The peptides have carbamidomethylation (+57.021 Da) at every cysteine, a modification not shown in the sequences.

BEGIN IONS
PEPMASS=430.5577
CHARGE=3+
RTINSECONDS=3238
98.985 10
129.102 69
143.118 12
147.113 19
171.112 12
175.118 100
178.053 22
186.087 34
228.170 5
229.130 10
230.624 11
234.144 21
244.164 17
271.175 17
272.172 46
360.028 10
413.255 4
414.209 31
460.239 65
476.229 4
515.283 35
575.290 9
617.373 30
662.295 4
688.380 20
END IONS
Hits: {"KITGDLSDPESK": "90%"}
Formula: C54H92N14O22
Precursor mass error: +0.2 ppm
Share of listed intensity explained: 36%
Bonds covered: 5 of 11
Protein: Ubiquinol-cytochrome c reductase iron-sulfur subunit (petA, Q88N95)
Protein positions: 87-98
Protein's organism: Pseudomonas putida
Peak identities: y1-H2O 129.10, y1 147.11, y4^2+ 230.62, y2 234.14, y4 460.24, b5 515.28, y6 662.30

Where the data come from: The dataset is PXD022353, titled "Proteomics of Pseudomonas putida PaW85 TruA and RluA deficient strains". The sample under study is from Pseudomonas putida KT2440. Enzyme: trypsin. Source instrument: LTQ Orbitrap XL.